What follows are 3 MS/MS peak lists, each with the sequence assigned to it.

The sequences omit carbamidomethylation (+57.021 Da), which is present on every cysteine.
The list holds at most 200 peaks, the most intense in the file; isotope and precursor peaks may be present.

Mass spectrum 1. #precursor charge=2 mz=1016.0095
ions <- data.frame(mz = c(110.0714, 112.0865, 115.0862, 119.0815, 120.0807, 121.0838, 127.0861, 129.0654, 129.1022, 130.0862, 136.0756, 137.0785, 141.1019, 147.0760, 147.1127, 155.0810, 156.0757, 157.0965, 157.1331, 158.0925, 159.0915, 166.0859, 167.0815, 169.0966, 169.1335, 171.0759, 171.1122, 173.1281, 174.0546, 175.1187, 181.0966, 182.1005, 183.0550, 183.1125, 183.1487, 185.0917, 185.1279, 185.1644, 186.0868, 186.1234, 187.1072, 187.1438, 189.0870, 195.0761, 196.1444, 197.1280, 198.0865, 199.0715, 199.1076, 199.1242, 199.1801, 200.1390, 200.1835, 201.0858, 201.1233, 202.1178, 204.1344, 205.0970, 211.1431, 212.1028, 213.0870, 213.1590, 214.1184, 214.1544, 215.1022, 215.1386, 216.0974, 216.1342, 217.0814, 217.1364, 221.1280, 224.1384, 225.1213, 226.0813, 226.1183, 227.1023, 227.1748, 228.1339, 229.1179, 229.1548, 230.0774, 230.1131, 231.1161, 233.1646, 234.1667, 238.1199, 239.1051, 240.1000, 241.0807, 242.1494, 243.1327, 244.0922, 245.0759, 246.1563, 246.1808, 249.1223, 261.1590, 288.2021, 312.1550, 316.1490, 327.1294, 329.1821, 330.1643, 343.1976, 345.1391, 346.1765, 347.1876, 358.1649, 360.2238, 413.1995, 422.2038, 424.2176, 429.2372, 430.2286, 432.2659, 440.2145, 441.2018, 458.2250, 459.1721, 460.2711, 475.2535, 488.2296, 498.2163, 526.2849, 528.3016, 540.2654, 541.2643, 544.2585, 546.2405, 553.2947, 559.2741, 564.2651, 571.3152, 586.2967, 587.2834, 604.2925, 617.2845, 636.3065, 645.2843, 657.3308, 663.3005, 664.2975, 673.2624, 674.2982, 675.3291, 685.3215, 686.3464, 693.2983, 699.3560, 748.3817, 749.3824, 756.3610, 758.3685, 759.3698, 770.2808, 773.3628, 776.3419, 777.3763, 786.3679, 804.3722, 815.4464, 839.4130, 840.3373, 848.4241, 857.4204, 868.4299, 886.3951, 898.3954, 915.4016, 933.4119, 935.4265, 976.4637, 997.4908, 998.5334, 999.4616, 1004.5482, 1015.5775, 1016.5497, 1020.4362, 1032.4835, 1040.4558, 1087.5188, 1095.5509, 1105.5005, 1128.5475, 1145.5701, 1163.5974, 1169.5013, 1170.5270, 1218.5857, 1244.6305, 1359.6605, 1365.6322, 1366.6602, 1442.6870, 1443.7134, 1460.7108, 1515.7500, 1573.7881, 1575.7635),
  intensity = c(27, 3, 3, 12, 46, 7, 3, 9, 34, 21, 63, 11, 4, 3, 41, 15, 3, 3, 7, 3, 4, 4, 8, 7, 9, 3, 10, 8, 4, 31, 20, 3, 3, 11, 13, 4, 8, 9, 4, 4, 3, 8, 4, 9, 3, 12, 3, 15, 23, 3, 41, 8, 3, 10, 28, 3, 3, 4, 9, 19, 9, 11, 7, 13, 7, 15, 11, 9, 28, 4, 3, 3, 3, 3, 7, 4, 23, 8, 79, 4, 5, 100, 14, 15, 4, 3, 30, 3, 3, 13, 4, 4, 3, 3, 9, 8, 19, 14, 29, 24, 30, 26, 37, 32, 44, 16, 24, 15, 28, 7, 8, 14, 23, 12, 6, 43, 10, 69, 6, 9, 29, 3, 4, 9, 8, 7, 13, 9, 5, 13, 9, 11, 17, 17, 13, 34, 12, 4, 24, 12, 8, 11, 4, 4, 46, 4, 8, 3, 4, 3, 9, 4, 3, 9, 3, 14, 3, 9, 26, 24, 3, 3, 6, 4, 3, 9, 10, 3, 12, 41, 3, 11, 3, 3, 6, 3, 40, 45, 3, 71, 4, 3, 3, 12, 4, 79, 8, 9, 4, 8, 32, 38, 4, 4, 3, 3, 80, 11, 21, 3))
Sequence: LDTQITDVIVEEAEN(+0.98)NVK
Confidence in the match: very strong, 98%
Other contenders: none close
Elemental formula: C86H143N21O35
Residues the ladder does not order: L1-D2
Fragment ions:
m/z 147.1127: y1
m/z 246.1808: y2
m/z 360.2238: y3
m/z 475.2535: y4
m/z 604.2925: y5
m/z 675.3291: y6
m/z 804.3722: y7
m/z 933.4119: y8
m/z 1032.4835: y9
m/z 1145.5701: y10
m/z 1244.6305: y11
m/z 1359.6605: y12
m/z 1460.7108: y13
m/z 1573.7881: y14
m/z 229.1179: b2
m/z 330.1643: b3
m/z 458.2250: b4
m/z 129.1022: y1-H2O
m/z 130.0862: y1-NH3
m/z 229.1548: y2-NH3
m/z 343.1976: y3-NH3
m/z 786.3679: y7-H2O
m/z 915.4016: y8-H2O
m/z 1128.5475: y10-NH3
m/z 1442.6870: y13-H2O
m/z 312.1550: b3-H2O
m/z 440.2145: b4-H2O
m/z 441.2018: b4-NH3
m/z 553.2947: b5-H2O
m/z 201.1233: a2
m/z 430.2286: a4
m/z 185.1644: int. VI-CO
m/z 186.1234: int. NV-CO
m/z 187.1072: int. DV-CO
m/z 187.1438: int. IT-CO
m/z 189.0870: int. DT-CO
m/z 197.1280: int. IT-H2O
m/z 199.0715: int. DT-H2O
m/z 201.0858: int. EA
m/z 202.1178: int. TQ-CO
m/z 212.1028: int. TQ-H2O
m/z 213.1590: int. VI
m/z 214.1184: int. NV
m/z 214.1544: int. QI-CO
m/z 215.1022: int. DV
m/z 215.1386: int. IT
m/z 217.0814: int. DT
m/z 230.0774: int. N(+0.98)N
m/z 230.1131: int. TQ
m/z 242.1494: int. QI
m/z 245.0759: int. EN(+0.98)
m/z 316.1490: int. TDV
m/z 327.1294: int. DTQ-H2O
m/z 345.1391: int. DTQ
m/z 429.2372: int. ITDV
m/z 459.1721: int. EEAE
m/z 231.1161: int. TQ iso1

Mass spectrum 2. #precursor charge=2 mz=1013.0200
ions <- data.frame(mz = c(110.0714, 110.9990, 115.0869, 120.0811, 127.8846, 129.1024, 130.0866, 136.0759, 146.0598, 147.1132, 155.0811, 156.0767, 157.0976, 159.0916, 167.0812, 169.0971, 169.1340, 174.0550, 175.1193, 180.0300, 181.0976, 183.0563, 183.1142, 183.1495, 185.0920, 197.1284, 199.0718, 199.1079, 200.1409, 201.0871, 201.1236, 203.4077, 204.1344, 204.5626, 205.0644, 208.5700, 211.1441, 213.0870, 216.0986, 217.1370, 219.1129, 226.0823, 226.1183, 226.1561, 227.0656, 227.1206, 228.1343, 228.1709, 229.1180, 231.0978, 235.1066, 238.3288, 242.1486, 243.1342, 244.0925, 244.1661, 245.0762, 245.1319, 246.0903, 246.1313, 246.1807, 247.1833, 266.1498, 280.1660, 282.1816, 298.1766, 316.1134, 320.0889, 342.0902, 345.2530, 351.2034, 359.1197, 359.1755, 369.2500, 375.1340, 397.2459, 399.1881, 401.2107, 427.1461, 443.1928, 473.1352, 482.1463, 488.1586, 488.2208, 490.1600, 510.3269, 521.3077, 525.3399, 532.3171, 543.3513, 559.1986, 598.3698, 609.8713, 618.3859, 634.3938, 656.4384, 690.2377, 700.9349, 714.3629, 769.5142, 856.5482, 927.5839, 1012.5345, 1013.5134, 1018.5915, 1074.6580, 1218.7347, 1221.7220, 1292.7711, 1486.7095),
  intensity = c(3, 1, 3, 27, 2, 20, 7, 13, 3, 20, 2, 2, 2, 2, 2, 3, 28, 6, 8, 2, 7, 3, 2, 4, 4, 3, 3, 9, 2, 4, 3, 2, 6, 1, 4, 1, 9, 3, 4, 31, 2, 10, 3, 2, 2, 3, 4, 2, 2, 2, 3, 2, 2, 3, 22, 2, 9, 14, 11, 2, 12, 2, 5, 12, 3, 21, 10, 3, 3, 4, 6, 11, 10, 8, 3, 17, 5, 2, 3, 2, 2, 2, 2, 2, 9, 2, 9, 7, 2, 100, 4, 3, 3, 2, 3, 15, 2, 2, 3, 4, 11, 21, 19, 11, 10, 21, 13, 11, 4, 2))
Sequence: IMNEDEAFFASLLPTVVK with an M+1 precursor
Confidence in the match: strong, 90%
Other contenders: none close
Elemental formula: C93H146N20O28S
Residues the ladder does not order: I1-M2, D5-E6, P14-T15
Fragment ions:
m/z 147.1132: y1
m/z 246.1807: y2
m/z 345.2530: y3
m/z 543.3513: y5
m/z 656.4384: y6
m/z 769.5142: y7
m/z 856.5482: y8
m/z 927.5839: y9
m/z 1074.6580: y10
m/z 1221.7220: y11
m/z 1292.7711: y12
m/z 245.1319: b2
m/z 359.1755: b3
m/z 488.2208: b4
m/z 129.1024: y1-H2O
m/z 130.0866: y1-NH3
m/z 228.1709: y2-H2O
m/z 525.3399: y5-H2O
m/z 217.1370: a2
m/z 181.0976: int. PT-H2O
m/z 183.1142: int. SL-H2O
m/z 183.1495: int. LP-CO
m/z 199.1079: int. PT
m/z 201.0871: int. EA
m/z 201.1236: int. SL
m/z 211.1441: int. LP
m/z 216.0986: int. NE-CO
m/z 219.1129: int. AF
m/z 226.0823: int. NE-H2O
m/z 227.0656: int. ED-H2O
m/z 244.0925: int. NE
m/z 245.0762: int. ED
m/z 246.0903: int. MN
m/z 280.1660: int. PTV-H2O
m/z 298.1766: int. PTV
m/z 316.1134: int. DEA
m/z 359.1197: int. NED
m/z 375.1340: int. MNE
m/z 397.2459: int. PTVV
m/z 490.1600: int. MNED
m/z 120.0811: F immonium
m/z 247.1833: y2 iso1

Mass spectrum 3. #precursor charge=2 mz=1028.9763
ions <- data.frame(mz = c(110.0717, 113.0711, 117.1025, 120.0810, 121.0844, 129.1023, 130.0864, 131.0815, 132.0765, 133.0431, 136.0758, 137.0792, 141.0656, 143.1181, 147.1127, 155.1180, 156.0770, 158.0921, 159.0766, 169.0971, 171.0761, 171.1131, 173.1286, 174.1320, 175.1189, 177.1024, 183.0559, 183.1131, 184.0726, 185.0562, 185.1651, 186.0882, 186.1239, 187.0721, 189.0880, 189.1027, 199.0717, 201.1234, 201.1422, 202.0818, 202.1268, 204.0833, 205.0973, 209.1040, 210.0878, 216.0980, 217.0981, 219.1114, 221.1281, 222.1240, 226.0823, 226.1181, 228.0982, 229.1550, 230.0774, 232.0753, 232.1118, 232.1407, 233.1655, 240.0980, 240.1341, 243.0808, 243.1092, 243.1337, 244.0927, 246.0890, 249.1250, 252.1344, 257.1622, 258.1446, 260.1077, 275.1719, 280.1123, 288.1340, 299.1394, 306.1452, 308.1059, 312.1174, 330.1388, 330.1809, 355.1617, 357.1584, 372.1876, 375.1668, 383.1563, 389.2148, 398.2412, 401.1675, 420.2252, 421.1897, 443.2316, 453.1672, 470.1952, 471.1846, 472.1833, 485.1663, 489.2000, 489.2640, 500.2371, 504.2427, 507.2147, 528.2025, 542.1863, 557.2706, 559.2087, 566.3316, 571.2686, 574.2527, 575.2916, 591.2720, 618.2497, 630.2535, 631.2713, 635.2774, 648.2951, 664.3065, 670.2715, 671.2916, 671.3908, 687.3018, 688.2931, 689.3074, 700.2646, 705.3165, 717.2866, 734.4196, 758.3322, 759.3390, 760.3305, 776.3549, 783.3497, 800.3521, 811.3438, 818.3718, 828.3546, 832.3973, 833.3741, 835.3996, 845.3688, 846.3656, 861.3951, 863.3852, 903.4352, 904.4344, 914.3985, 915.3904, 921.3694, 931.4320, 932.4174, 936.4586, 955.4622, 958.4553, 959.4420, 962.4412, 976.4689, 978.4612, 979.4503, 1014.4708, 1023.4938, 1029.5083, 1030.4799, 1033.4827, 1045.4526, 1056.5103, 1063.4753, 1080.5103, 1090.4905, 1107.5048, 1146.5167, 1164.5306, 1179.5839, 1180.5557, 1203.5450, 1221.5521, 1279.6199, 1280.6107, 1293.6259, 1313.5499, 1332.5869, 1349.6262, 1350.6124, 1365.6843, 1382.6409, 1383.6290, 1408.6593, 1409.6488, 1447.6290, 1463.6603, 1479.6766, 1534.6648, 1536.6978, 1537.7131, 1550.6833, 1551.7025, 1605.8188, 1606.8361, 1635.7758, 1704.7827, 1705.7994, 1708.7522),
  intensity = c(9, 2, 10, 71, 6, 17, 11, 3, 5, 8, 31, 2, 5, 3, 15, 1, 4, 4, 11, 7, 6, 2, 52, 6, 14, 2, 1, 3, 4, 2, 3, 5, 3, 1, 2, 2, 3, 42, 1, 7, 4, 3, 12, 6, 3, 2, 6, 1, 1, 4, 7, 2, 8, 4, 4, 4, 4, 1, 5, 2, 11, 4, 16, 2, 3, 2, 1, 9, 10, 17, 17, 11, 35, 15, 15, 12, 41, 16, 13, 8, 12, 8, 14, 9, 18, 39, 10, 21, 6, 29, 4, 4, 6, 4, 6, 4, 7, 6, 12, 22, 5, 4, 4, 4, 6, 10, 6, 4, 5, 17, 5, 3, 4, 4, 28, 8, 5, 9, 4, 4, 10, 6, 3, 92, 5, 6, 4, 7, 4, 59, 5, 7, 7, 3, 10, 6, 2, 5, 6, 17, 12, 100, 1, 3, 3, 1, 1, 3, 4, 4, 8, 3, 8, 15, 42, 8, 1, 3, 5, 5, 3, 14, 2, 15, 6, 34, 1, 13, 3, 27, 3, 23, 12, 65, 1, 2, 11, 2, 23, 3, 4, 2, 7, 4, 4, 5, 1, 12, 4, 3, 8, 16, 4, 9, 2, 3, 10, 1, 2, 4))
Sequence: SLFGTSNQGGMLSAGGSDNQK with an M+1 precursor
Confidence in the match: very strong, 99%
Other contenders: none close
Elemental formula: C83H134N26O33S
Residues the ladder does not order: S1-L2, G4-T5, N7-Q8
Fragment ions:
m/z 147.1127: y1
m/z 275.1719: y2
m/z 389.2148: y3
m/z 504.2427: y4
m/z 591.2720: y5
m/z 648.2951: y6
m/z 705.3165: y7
m/z 776.3549: y8
m/z 863.3852: y9
m/z 976.4689: y10
m/z 1107.5048: y11
m/z 1164.5306: y12
m/z 1221.5521: y13
m/z 1463.6603: y15
m/z 1550.6833: y16
m/z 1708.7522: y18
m/z 201.1234: b2
m/z 835.3996: b8
m/z 1408.6593: b15
m/z 129.1023: y1-H2O
m/z 130.0864: y1-NH3
m/z 257.1622: y2-H2O
m/z 258.1446: y2-NH3
m/z 372.1876: y3-NH3
m/z 574.2527: y5-NH3
m/z 631.2713: y6-NH3
m/z 687.3018: y7-H2O
m/z 688.2931: y7-NH3
m/z 845.3688: y9-H2O
m/z 846.3656: y9-NH3
m/z 958.4553: y10-H2O
m/z 959.4420: y10-NH3
m/z 1090.4905: y11-NH3
m/z 1146.5167: y12-H2O
m/z 1203.5450: y13-H2O
m/z 1332.5869: y14-NH3
m/z 183.1131: b2-H2O
m/z 330.1809: b3-H2O
m/z 818.3718: b8-NH3
m/z 931.4320: b10-H2O
m/z 932.4174: b10-NH3
m/z 173.1286: a2
m/z 131.0815: int. GT-CO
m/z 141.0656: int. GT-H2O
m/z 158.0921: int. QG-CO
m/z 159.0766: int. GT
m/z 171.0761: int. TS-H2O
m/z 177.1024: int. FG-CO
m/z 184.0726: int. SN-H2O
m/z 186.0882: int. QG
m/z 189.0880: int. TS
m/z 202.0818: int. SN
m/z 205.0973: int. FG
m/z 216.0980: int. SAG
m/z 230.0774: int. DN
m/z 243.1092: int. NQ
m/z 246.0890: int. GGM
m/z 288.1340: int. FGT-H2O
m/z 306.1452: int. FGT
m/z 330.1388: int. SNQ
m/z 120.0810: F immonium
m/z 121.0844: F immonium iso1
m/z 174.1320: a2 iso1
m/z 202.1268: b2 iso1

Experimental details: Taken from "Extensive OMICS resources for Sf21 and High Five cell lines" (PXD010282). Species listed for the study: Spodoptera frugiperda and Trichoplusia ni. Digested with trypsin. Fragment peaks have been charge-reduced to 1+ wherever their charge could be determined.